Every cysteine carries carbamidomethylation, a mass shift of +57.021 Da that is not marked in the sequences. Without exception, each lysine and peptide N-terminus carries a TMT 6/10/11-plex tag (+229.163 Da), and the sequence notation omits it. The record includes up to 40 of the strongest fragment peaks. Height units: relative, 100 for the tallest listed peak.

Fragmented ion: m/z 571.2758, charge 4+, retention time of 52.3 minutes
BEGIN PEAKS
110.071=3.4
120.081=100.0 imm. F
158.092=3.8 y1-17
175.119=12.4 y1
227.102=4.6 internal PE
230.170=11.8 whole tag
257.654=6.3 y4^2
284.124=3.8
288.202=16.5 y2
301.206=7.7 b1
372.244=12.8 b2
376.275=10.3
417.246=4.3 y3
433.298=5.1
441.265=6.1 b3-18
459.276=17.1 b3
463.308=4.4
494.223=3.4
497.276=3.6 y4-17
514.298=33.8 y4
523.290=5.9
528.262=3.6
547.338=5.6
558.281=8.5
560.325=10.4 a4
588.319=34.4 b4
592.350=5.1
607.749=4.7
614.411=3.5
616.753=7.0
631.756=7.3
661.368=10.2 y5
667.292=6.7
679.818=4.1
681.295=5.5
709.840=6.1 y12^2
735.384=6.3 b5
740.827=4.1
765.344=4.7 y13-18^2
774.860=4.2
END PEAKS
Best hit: AASEFESSEGVFLFPELR + a calcium ion in place of two protons (+37.947 Da) (site open), 0.90
Source protein: Calsyntenin-1 (CLSTN1, O94985)
Position in protein: 666-683
Protein's organism: Homo sapiens
Precursor neutral mass: 2281.074 Da

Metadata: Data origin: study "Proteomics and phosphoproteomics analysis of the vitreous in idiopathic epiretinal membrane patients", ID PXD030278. Source organism: Homo sapiens. Recorded for this sample: material: vitreous humor. Cleaved with trypsin. The instrument was Orbitrap Exploris 480, and the fragmentation method was HCD.